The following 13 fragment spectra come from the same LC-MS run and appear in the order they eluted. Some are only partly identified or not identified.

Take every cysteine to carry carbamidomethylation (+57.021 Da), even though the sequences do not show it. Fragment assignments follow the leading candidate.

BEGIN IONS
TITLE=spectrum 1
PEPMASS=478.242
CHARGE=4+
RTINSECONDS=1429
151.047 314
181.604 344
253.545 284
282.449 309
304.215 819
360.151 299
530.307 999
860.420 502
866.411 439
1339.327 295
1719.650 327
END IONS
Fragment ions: y4+ (530.307), y8+ (860.420), b9+ (866.411)
Hits:
1. SAVAHQTGNLAGDSANQLR: uncertain

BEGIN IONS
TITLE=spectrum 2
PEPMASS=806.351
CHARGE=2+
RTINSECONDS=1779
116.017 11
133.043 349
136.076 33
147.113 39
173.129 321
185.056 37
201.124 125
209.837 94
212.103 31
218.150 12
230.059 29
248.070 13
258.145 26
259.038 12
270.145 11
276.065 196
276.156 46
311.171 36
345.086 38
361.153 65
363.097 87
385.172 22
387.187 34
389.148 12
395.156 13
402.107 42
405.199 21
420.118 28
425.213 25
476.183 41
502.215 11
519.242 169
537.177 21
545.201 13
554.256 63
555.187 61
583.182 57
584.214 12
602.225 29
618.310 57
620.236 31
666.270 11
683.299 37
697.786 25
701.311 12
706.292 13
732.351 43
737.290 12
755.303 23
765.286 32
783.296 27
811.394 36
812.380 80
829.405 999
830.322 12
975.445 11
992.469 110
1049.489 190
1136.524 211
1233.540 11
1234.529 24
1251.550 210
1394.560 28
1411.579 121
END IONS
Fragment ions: y1+ (147.113), y2+ (276.156), y3+ (405.199), y4+ (519.242), y5+ (618.310), y6+ (732.351), y7+ (829.405), y8+ (992.469), y9+ (1049.489), y10+ (1136.524), y11+ (1251.550), y12+ (1411.579), y12++ (706.292), b2+ (201.124), b3+ (361.153), b4+ (476.183), b6+ (620.236), b7+ (783.296), y2-H2O+ (258.145), y3-H2O+ (387.187), y4-NH3+ (502.215), y7-H2O+ (811.394), y7-NH3+ (812.380), y8-NH3+ (975.445), y11-H2O+ (1233.540), y11-NH3+ (1234.529), y12-NH3+ (1394.560), y12-NH3++ (697.786), b5-H2O+ (545.201), b6-H2O+ (602.225), b7-H2O+ (765.286), a2+ (173.129), a7+ (755.303), internal-PN (212.103), internal-CD-CO (248.070), internal-CD (276.065), internal-PNV (311.171), internal-CDS-H2O (345.086), internal-CDS (363.097), internal-LCD (389.148), internal-CDSG (420.118), internal-PNVN (425.213), internal-PNVNE (554.256), internal-PNVNEE (683.299), immonium C(cam) (133.043), immonium Y (136.076)
Hits:
1. SLCDSGYPNVNEEK: secure
Modifications: only the fixed ones | Elemental formula: C66H102N18O27S | Matched intensity: 90% | Order not fixed by the main ion series: S1-L2

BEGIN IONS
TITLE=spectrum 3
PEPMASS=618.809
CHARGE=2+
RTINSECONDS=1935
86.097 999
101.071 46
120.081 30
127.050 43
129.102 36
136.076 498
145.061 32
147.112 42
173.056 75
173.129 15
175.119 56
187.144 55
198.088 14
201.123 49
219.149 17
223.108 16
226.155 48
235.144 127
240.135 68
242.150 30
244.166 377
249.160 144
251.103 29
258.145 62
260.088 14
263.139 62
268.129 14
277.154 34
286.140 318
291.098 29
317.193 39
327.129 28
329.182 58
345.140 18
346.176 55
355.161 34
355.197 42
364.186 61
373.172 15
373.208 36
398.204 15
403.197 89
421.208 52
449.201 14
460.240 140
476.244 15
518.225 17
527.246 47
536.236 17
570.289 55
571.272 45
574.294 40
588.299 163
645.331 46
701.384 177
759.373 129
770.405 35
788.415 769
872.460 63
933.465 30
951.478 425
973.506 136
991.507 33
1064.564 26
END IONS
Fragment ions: y1+ (147.112), y2+ (244.166), y3+ (373.208), y4+ (460.240), y5+ (588.299), y6+ (701.384), y7+ (788.415), y8+ (951.478), y8++ (476.244), y9+ (1064.564), b2+ (173.056), b3+ (286.140), b4+ (449.201), b5+ (536.236), y1-H2O+ (129.102), y2-H2O+ (226.155), y3-H2O+ (355.197), y5-H2O+ (570.289), y5-NH3+ (571.272), y7-H2O+ (770.405), y8-H2O+ (933.465), b3-H2O+ (268.129), b5-H2O+ (518.225), b7-H2O+ (759.373), a2+ (145.061), a3+ (258.145), a4+ (421.208), internal-SI-CO (173.129), internal-SI (201.123), internal-YS-CO (223.108), internal-IQ (242.150), internal-LY-CO (249.160), internal-YS (251.103), internal-LY (277.154), internal-QSE-H2O (327.129), internal-SIQ (329.182), internal-QSE (345.140), internal-LYS-H2O (346.176), internal-LYS (364.186), immonium L/I (86.097), immonium Q (101.071), immonium Y (136.076)
Hits:
1. GDLYSIQSEPK: secure
Modifications: none | Elemental formula: C54H85N13O20 | Matched intensity: 83% | Order not fixed by the main ion series: G1-D2

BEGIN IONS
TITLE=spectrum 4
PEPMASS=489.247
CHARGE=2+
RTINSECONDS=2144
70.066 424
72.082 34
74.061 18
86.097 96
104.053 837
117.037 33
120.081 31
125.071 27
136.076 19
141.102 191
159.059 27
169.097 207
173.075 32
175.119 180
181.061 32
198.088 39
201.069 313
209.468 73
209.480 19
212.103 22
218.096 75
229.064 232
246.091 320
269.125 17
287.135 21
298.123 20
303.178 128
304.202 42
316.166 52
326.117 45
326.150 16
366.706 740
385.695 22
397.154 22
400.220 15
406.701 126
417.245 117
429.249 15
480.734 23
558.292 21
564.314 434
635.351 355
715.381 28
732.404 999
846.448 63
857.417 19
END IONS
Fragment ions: y1+ (175.119), y3+ (417.245), y4+ (564.314), y5+ (635.351), y6+ (732.404), y6++ (366.706), y7+ (846.448), b2+ (246.091), y2-NH3+ (287.135), y3-NH3+ (400.220), y6-NH3+ (715.381), b2-NH3+ (229.064), b3-NH3+ (326.117), b4-NH3+ (397.154), a2+ (218.096), precursor-NH3++ (480.734), internal-PA-CO (141.102), internal-PA (169.097), internal-NP (212.103), internal-PAF (316.166), internal-PAFL (429.249), internal-PAFLE (558.292), immonium P (70.066), immonium L/I (86.097), immonium M (104.053), immonium F (120.081)
Hits:
1. MNPAFLER: secure
Modifications: none | Elemental formula: C43H68N12O12S | Matched intensity: 84% | Order not fixed by the main ion series: L6-E7

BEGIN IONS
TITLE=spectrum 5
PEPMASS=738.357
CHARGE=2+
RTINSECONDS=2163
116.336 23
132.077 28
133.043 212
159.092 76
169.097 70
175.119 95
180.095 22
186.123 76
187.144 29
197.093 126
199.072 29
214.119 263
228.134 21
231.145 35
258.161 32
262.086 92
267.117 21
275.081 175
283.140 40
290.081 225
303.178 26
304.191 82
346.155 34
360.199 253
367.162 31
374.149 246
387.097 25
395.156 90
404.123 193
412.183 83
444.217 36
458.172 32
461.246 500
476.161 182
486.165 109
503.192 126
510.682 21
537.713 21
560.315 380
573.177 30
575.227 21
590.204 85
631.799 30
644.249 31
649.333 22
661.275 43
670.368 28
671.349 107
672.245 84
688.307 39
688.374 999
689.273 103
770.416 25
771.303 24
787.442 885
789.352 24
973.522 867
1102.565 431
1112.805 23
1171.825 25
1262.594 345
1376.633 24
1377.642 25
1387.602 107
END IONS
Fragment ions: y1+ (175.119), y2+ (303.178), y3+ (360.199), y4+ (461.246), y5+ (560.315), y6+ (688.374), y7+ (787.442), y8+ (973.522), y9+ (1102.565), y10+ (1262.594), y10++ (631.799), y11+ (1376.633), b2+ (214.119), b3+ (374.149), b4+ (503.192), b5+ (689.273), y4-NH3+ (444.217), y6-H2O+ (670.368), y6-NH3+ (671.349), y7-NH3+ (770.416), b2-NH3+ (197.093), b4-NH3+ (486.165), b5-NH3+ (672.245), a2+ (186.123), a3+ (346.155), a5+ (661.275), internal-VQ (228.134), internal-CE-CO (262.086), internal-NC (275.081), internal-CE (290.081), internal-NCE (404.123), internal-CEW (476.161), internal-CEWV (575.227), internal-NCEW (590.204), immonium C(cam) (133.043), immonium W (159.092), y11+ isotope (1377.642)
Hits:
1. VNCEWVQVTGQR: secure
Modifications: only the fixed ones | Elemental formula: C62H98N20O20S | Matched intensity: 88% | Order not fixed by the main ion series: none

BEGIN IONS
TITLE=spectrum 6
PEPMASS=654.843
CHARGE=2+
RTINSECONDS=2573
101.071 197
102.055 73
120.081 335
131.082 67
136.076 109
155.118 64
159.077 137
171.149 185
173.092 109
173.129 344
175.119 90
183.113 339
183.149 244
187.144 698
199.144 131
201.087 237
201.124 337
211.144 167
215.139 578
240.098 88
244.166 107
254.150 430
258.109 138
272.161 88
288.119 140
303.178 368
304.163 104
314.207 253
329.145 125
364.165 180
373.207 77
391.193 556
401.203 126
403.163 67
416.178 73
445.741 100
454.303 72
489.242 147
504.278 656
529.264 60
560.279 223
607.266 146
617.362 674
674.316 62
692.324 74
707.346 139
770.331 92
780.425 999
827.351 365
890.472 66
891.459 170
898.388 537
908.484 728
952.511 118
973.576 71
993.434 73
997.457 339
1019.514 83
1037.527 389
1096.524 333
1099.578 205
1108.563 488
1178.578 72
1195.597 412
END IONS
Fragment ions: y2+ (304.163), y3+ (391.193), y4+ (504.278), y5+ (617.362), y6+ (780.425), y7+ (908.484), y8+ (1037.527), y9+ (1108.563), y10+ (1195.597), b2+ (201.124), b3+ (272.161), b4+ (401.203), b5+ (529.264), b6+ (692.324), y7-H2O+ (890.472), y7-NH3+ (891.459), y7-H2O++ (445.741), y8-H2O+ (1019.514), y10-NH3+ (1178.578), b2-H2O+ (183.113), b3-H2O+ (254.150), b6-H2O+ (674.316), a2+ (173.129), a3+ (244.166), a4+ (373.207), internal-SA-CO (131.082), internal-SA (159.077), internal-AE-CO (173.092), internal-AE (201.087), internal-EQ-H2O (240.098), internal-EQ (258.109), internal-SAE (288.119), internal-AEQ (329.145), internal-SAEQ (416.178), immonium Q (101.071), immonium E (102.055), immonium Y (136.076)
Hits:
1. LSAEQYLLSRE: secure
Modifications: none | Elemental formula: C57H93N15O20 | Matched intensity: 59% | Order not fixed by the main ion series: R10-E11
Likely co-fragmented peptide: TIVVAGYGWCGK, 2+, precursor 655.83. Ions: b2+ (215.139), b3+ (314.207), y3+ (364.165), y5+ (607.266), y6+ (770.331), y7+ (827.351), y8+ (898.388), y9+ (997.457), y10+ (1096.524)

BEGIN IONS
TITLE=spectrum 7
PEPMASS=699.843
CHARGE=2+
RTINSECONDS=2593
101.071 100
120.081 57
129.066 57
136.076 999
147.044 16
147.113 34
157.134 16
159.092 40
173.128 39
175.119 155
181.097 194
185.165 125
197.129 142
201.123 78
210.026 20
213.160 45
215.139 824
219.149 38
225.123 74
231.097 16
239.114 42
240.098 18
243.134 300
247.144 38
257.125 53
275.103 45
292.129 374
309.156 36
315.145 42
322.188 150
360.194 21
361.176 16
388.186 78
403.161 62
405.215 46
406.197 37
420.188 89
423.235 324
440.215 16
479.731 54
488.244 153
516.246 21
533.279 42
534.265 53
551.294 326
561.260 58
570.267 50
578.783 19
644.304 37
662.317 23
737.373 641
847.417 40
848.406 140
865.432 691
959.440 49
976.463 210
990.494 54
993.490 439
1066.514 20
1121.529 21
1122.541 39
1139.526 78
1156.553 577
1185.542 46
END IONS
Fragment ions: y1+ (175.119), y2+ (322.188), y3+ (423.235), y4+ (551.294), y5+ (737.373), y6+ (865.432), y7+ (993.490), y8+ (1156.553), y8++ (578.783), b2+ (243.134), b3+ (406.197), b5+ (662.317), y4-H2O+ (533.279), y6-H2O+ (847.417), y7-H2O++ (488.244), y8-NH3+ (1139.526), y8-NH3++ (570.267), b2-H2O+ (225.123), b3-H2O+ (388.186), b4-H2O+ (516.246), b5-H2O+ (644.304), a2+ (215.139), internal-QQ (257.125), internal-YQ (292.129), internal-QW (315.145), internal-IYQ (405.215), internal-YQQ (420.188), immonium Q (101.071), immonium F (120.081), immonium Y (136.076), immonium W (159.092)
Hits:
1. EIYQQWQTFR: secure
Modifications: none | Elemental formula: C65H91N17O18 | Matched intensity: 79% | Order not fixed by the main ion series: E1-I2

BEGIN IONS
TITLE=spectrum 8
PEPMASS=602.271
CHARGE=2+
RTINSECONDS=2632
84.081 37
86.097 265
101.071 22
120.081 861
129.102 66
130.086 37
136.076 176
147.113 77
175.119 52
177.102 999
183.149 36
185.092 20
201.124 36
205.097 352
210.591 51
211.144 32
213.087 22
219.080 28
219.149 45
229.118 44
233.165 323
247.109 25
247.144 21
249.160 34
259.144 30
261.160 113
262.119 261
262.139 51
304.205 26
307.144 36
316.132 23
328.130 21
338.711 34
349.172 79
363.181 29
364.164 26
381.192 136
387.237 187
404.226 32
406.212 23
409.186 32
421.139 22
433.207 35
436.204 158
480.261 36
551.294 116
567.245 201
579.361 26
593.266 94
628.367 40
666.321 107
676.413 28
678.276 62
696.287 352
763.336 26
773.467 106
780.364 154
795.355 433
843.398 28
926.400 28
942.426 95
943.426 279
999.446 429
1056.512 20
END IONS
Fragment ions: y1+ (147.113), y2+ (262.139), y3+ (349.172), y4+ (436.204), y5+ (567.245), y6+ (696.287), y7+ (795.355), y8+ (942.426), y9+ (999.446), b2+ (205.097), b3+ (262.119), b4+ (409.186), y1-H2O+ (129.102), y1-NH3+ (130.086), y6-H2O+ (678.276), a2+ (177.102), a4+ (381.192), precursor-H2O++ (593.266), internal-VE-CO (201.124), internal-MS (219.080), internal-FV-CO (219.149), internal-VE (229.118), internal-FV (247.144), internal-MSSD (421.139), internal-GFVE (433.207), immonium K-NH3 (84.081), immonium F (120.081)
Hits:
1. GFGFVEMSSDK: secure
Modifications: none | Elemental formula: C53H78N12O18S | Matched intensity: 66% | Order not fixed by the main ion series: G1-F2

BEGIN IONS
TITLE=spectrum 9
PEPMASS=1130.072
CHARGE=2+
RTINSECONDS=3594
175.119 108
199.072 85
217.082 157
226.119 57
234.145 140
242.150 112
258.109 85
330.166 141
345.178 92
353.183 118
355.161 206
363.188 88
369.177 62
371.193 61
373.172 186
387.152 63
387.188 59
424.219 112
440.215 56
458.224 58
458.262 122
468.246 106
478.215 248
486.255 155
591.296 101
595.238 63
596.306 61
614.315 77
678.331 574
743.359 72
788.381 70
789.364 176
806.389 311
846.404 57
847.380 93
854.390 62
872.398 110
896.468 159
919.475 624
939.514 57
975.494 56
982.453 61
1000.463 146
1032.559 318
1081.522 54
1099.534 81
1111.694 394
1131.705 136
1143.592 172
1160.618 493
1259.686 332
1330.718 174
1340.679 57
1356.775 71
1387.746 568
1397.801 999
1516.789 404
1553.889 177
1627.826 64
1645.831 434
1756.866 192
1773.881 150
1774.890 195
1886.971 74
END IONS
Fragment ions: y2+ (234.145), y3+ (363.188), y4+ (478.215), y5+ (591.296), y6+ (678.331), y7+ (806.389), y8+ (919.475), y9+ (1032.559), y10+ (1160.618), y11+ (1259.686), y12+ (1330.718), y13+ (1387.746), y14+ (1516.789), y15+ (1645.831), y16+ (1773.881), y17+ (1886.971), b4+ (373.172), b5+ (486.255), b6+ (614.315), b7+ (743.359), b8+ (872.398), b10+ (1000.463), b11+ (1099.534), b13+ (1340.679), y3-H2O+ (345.178), y7-H2O+ (788.381), y7-NH3+ (789.364), y10-NH3+ (1143.592), y15-H2O+ (1627.826), y16-NH3+ (1756.866), b3-H2O+ (226.119), b4-H2O+ (355.161), b5-H2O+ (468.246), b6-H2O+ (596.306), b8-H2O+ (854.390), b10-H2O+ (982.453), b11-H2O+ (1081.522), a5+ (458.262), internal-SE-H2O (199.072), internal-SE (217.082), internal-LQ (242.150), internal-QE (258.109), internal-SEL (330.166), internal-ELQ-H2O (353.183), internal-ELQ (371.193), internal-QEE (387.152), internal-SELQ (458.224), y16+ isotope (1774.890)
Hits:
1. GVSELQEEGAVQILQSLDESK: secure
Modifications: none | Elemental formula: C95H159N25O38 | Matched intensity: 76% | Order not fixed by the main ion series: G1-E4, S20-K21

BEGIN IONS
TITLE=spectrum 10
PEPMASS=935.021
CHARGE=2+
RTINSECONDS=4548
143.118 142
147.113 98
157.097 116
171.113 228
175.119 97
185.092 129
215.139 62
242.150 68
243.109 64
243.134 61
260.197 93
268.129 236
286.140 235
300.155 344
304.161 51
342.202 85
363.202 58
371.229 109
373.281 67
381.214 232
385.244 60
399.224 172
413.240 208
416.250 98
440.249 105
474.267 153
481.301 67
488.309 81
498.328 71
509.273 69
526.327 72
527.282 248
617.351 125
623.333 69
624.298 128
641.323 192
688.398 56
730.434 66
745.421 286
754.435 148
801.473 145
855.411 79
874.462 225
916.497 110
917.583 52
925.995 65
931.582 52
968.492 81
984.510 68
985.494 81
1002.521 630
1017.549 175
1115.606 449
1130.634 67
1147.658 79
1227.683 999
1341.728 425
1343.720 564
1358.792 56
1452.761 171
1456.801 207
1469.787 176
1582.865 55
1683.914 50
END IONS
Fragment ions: y1+ (175.119), y2+ (304.161), y4+ (474.267), y6+ (688.398), y7+ (745.421), y8+ (874.462), y9+ (1002.521), y10+ (1115.606), y12+ (1343.720), y13+ (1456.801), b2+ (171.113), b3+ (300.155), b4+ (413.240), b5+ (526.327), b7+ (754.435), y9-H2O+ (984.510), y9-NH3+ (985.494), a2+ (143.118), a4+ (385.244), a5+ (498.328), internal-TL (215.139), internal-IQ (242.150), internal-LE (243.134), internal-LLD (342.202)
Hits:
1. GLELLDLIQEGTLGLER: secure
Modifications: none | Elemental formula: C82H141N21O28 | Matched intensity: 44% | Order not fixed by the main ion series: G1-L2, D6-L7, T12-L13, G14-L15
Likely co-fragmented peptide: SPTLQNPLTDAIEDLLK, 2+, precursor 934.50. Ions: y1+ (147.113), b2+ (185.092), y2+ (260.197), b3+ (286.140), y3+ (373.281), b4+ (399.224), y4+ (488.309), b5+ (527.282), y5+ (617.351), b6+ (641.323), y6+ (730.434), y7+ (801.473), y8+ (916.497), y9+ (1017.549), y10+ (1130.634), y11+ (1227.683), y12+ (1341.728), y13+ (1469.787), y14+ (1582.865), y15+ (1683.914)

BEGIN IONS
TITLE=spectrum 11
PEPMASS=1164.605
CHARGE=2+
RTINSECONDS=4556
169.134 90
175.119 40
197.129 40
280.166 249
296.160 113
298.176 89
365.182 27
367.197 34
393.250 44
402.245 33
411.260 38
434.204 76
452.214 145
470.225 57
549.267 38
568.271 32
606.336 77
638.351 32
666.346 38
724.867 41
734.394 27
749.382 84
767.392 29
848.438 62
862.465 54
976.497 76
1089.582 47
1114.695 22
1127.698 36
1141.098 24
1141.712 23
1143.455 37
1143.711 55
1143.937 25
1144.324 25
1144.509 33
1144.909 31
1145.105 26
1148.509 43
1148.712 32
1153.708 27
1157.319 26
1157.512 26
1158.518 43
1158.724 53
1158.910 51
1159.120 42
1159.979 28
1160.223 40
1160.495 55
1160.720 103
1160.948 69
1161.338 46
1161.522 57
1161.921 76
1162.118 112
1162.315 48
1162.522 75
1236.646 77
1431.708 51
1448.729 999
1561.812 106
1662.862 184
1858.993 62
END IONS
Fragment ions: y1+ (175.119), y3+ (402.245), y5+ (606.336), y6+ (734.394), y7+ (848.438), y8+ (976.497), y9+ (1089.582), y10+ (1236.646), y12+ (1448.729), y12++ (724.867), y13+ (1561.812), y14+ (1662.862), y16+ (1858.993), b3+ (296.160), b5+ (470.225), b7+ (666.346), b8+ (767.392), y12-NH3+ (1431.708), b4-H2O+ (365.182), b5-H2O+ (452.214), b6-H2O+ (549.267), b8-H2O+ (749.382), b9-H2O+ (862.465), a2+ (197.129), a7+ (638.351), internal-PVT-H2O (280.166), internal-PVT (298.176), internal-PVTL (411.260)
Hits:
1. [Gln->pyro-Glu]-QIASSPVTLPDFLQNQGFNLR: secure
Modifications: cyclisation to pyroglutamate on the N-terminus | Elemental formula: C105H162N28O32 | Matched intensity: 64% | Order not fixed by the main ion series: Q1-A3, P6-V7, P10-D11, G17-F18, N19-L20

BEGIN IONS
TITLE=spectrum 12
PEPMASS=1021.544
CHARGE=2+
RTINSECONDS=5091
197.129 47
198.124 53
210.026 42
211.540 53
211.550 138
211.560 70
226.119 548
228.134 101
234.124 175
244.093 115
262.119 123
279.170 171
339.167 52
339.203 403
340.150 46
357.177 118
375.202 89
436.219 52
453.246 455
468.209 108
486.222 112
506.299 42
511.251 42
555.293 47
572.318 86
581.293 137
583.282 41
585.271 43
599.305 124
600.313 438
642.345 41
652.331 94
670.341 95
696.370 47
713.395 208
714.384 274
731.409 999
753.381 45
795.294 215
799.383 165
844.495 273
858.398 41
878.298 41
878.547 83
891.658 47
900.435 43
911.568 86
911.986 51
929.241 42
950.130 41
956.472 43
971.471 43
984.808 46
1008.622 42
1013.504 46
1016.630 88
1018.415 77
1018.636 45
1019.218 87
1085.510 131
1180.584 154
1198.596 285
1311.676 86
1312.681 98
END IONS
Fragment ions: y2+ (279.170), y4+ (506.299), y6+ (731.409), y7+ (844.495), b4+ (486.222), b5+ (599.305), b6+ (670.341), b7+ (799.383), b8+ (900.435), b9+ (971.471), b10+ (1085.510), b11+ (1198.596), b12+ (1311.676), y3-H2O+ (375.202), y6-NH3+ (714.384), b3-H2O+ (340.150), b4-H2O+ (468.209), b5-H2O+ (581.293), b6-H2O+ (652.331), b11-H2O+ (1180.584), a6+ (642.345), internal-PQ-CO (198.124), internal-PQ (226.119), internal-NI (228.134), internal-NF-CO (234.124), internal-DQ (244.093), internal-NF (262.119), internal-LPQ (339.203), internal-LDQ (357.177), internal-PQLN (453.246), internal-PQLNF (600.313), b12+ isotope (1312.681)
Hits:
1. ELDQLAETANILPQLNFL: secure
Modifications: none | Elemental formula: C92H148N22O30 | Matched intensity: 74% | Order not fixed by the main ion series: E1-Q4, P13-Q14, L15-N16, F17-L18

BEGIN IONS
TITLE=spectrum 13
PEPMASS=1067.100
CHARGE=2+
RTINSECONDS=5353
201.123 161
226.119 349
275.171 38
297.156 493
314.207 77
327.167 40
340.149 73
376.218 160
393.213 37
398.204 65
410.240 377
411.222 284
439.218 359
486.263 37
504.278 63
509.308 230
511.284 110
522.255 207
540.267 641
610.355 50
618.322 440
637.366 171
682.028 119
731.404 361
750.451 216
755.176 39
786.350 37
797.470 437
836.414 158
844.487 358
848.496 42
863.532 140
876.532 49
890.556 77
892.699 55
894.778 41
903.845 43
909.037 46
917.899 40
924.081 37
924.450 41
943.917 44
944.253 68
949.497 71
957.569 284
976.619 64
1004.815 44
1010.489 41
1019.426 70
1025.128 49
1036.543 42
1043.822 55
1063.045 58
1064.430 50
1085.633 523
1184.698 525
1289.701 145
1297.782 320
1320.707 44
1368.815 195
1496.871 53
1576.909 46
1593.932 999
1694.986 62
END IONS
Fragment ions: y2+ (275.171), y3+ (376.218), y4+ (504.278), y5+ (618.322), y6+ (731.404), y7+ (844.487), y8+ (957.569), y9+ (1085.633), y10+ (1184.698), y11+ (1297.782), y12+ (1368.815), y13+ (1496.871), y14+ (1593.932), y14++ (797.470), y15+ (1694.986), b3+ (340.149), b4+ (439.218), b5+ (540.267), b8+ (836.414), b9+ (949.497), b12+ (1289.701), y4-H2O+ (486.263), y14-NH3+ (1576.909), b5-H2O+ (522.255), a4+ (411.222), internal-VT (201.123), internal-PQ (226.119), internal-PQA (297.156), internal-LVT (314.207), internal-TPQ (327.167), internal-TPQA (398.204), internal-PQAL (410.240), internal-PQALV (509.308), internal-PQALVQ (637.366)
Hits:
1. [Gln->pyro-Glu]-QDLVTPQALVQLLINQTQK: secure
Modifications: cyclisation to pyroglutamate on the N-terminus | Elemental formula: C95H161N25O30 | Matched intensity: 83% | Order not fixed by the main ion series: Q1-L3, Q18-K19

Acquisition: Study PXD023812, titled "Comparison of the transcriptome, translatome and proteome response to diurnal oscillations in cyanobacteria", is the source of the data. Source species: Synechocystis sp. PCC 6803 substr. GT-I. The study asks why oscillating transcription under day-night cycles does not translate into oscillating protein levels in cyanobacteria. Synechocystis sp. PCC 6803 was grown in a turbidostat photobioreactor under an artificial sinusoidal day-night light regime and sampled at five diurnal time points in duplicate. The runs are the shotgun proteomics layer of a transcriptome, translatome and proteome comparison. Proteins were subjected to digestion with trypsin. Mass spectrometer Q Exactive HF, fragmentation HCD.